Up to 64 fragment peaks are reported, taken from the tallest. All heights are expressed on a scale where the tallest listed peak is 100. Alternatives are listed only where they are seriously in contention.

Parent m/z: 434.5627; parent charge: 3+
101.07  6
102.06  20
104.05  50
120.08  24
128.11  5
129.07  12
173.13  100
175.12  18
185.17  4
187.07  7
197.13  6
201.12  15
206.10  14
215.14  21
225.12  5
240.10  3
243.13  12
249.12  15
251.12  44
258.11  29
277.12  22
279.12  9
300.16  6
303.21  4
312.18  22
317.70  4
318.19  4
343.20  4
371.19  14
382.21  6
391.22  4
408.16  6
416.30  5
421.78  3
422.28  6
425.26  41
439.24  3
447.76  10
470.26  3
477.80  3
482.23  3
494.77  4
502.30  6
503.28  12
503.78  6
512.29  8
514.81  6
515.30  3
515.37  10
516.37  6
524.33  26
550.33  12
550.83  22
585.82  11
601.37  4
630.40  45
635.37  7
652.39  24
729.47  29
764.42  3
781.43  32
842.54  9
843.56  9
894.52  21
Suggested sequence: MFELEQVLHR (confident)
Modified residues: none
Chemical formula: C58H92N16O16S
Theoretical neutral mass: 1300.6598 Da
Mass error: +5.0 ppm
Intensity explained: 58%
Bond coverage: 9 of 9
From protein: Radical SAM family uncharacterized protein (SAMN02745219_01483, A0A1M6FIS1)
Protein positions: 1-10
Observed mass: 1300.666 Da
Matched peaks: 175.12 = y(1) | 312.18 = y(2) | 425.26 = y(3) | 524.33 = y(4) | 652.39 = y(5) | 781.43 = y(6) | 894.52 = y(7) | 447.76 = y(7)^2 | 512.29 = y(8)^2 | 585.82 = y(9)^2 | 279.12 = b(2) | 408.16 = b(3) | 635.37 = y(5)-NH3 | 318.19 = y(5)-NH3^2 | 382.21 = y(6)-H2O^2 | 503.28 = y(8)-H2O^2 | 251.12 = a(2) | 215.14 = EL-CO internal | 225.12 = EL-H2O internal | 240.10 = EQ-H2O internal | 243.13 = EL internal | 249.12 = FE-CO internal | 258.11 = EQ internal | 277.12 = FE internal | 371.19 = LEQ internal | 470.26 = LEQV internal | 101.07 = imm(Q) | 102.06 = imm(E) | 104.05 = imm(M) | 120.08 = imm(F)

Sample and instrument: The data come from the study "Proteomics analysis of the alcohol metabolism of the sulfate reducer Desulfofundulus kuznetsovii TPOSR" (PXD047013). The sample originates from Desulfofundulus sp. TPOSR. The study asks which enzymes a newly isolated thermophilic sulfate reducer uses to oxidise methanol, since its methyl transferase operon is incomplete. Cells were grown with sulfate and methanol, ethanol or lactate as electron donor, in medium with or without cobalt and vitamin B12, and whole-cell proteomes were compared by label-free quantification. The sample: strain: TPOSR (DSM 110707); genome: GCF_011393055.1; material: cells; treatment: lactate (20 mM) as electron donor; time: mid-exponential phase. The protease here was trypsin. Instrument: Orbitrap Exploris 480, HCD.